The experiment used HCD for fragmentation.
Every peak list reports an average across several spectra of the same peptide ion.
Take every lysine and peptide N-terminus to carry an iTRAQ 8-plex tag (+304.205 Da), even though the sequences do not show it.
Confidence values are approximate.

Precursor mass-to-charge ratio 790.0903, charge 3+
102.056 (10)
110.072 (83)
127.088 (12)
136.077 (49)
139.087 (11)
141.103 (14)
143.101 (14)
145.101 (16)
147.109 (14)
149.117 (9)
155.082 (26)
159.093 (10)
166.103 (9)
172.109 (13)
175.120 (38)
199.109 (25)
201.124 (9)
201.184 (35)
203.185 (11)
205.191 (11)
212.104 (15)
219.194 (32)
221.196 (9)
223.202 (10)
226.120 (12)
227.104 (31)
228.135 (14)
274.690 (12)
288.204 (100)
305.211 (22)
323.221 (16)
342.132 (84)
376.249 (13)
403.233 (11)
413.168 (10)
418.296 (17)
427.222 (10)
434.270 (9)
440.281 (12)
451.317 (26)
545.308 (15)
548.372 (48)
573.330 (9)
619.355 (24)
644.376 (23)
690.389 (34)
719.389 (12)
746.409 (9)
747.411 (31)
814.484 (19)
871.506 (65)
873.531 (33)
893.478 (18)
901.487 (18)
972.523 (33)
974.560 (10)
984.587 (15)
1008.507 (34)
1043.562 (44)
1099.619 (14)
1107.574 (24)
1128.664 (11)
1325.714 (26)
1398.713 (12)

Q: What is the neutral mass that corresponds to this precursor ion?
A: That works out to 2367.249 Da: (m/z − 1.00728) × 3.

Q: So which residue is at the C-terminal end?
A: R, that is, arginine.

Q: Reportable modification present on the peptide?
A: No modifications to list.

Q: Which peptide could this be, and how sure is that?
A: QWAGPGAAPEDIGGIVAADLR
Certainty: high
Also possible: n/a

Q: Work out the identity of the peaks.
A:
  102.056 E immonium
  159.093 W immonium
  175.120 y1
  212.104 int GPG
  226.120 int AGP
  228.135 int IGG
  288.204 y2
  305.211 cleaved tag
  342.132 int PED
  403.233 y3
  413.168 int APED
  545.308 y5
  619.355 b2
  644.376 y6
  690.389 b3
  747.411 b4
  814.484 y8
  871.506 y9
  901.487 b6
  972.523 b7
  984.587 y10
  1043.562 b8
  1099.619 y11
  1325.714 y13

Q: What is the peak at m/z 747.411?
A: The identity of the m/z 747.411 peak is b4: the first 4 residues (QWAG), charge 1+.

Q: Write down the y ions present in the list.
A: y1, y2, y3, y5, y6, y8, y9, y10, y11 and y13.

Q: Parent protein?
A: Tol-Pal system protein TolB (tolB, P0A855), residues 43 to 63.

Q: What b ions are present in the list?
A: b2, b3, b4, b6, b7 and b8.